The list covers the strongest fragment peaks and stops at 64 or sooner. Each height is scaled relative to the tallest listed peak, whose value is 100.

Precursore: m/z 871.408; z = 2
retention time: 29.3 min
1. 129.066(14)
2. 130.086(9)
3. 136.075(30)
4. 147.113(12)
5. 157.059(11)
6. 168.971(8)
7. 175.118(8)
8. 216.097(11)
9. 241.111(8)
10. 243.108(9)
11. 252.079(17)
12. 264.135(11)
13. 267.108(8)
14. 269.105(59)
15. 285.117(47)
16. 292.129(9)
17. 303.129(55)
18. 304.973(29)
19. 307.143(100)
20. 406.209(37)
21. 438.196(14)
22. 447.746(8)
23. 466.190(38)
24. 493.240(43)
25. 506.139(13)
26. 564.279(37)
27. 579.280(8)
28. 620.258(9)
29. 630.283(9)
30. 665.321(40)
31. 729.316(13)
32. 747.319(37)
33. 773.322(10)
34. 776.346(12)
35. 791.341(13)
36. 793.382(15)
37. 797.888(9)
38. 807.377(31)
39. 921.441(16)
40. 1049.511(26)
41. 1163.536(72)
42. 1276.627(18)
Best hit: SSQYLNQQQTASVC(+57.02)K (secure, 99%)
Modifications: carbamidomethylation on C14
Calculated monoisotopic mass: 1740.8101 Da
Matched intensity: 69%
Protein match: Poly(ADP-ribose) glycohydrolase (Parg, O88622)
Taxon: Mus musculus
Neutral mass: 1740.801 Da
Residues whose order the peaks leave open: S1-Q3
Fragment matches: 307.143 y2, 1163.536 y10, 303.129 b3, 285.117 b3-H2O, 493.240 y4, 665.321 y6, 466.190 b4, 406.209 y3, 564.279 y5, 136.075 imm. Y, 1049.511 y9, 1276.627 y11, 921.441 y8, 793.382 y7, 438.196 a4, 147.113 y1, 776.346 y7-NH3, 157.059 b2-H2O, 216.097 SQ internal, 264.135 QY-CO internal, 292.129 QY internal, 130.086 y1-NH3, 243.108 NQ internal, 579.280 b5

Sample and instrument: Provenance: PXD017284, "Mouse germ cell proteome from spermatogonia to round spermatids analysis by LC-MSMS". Sampled organism(s): Mus musculus. Sample conditions: material: male germ cells; fraction: fraction 2. Digested with trypsin. Instrument: Q Exactive HF; fragmentation: HCD.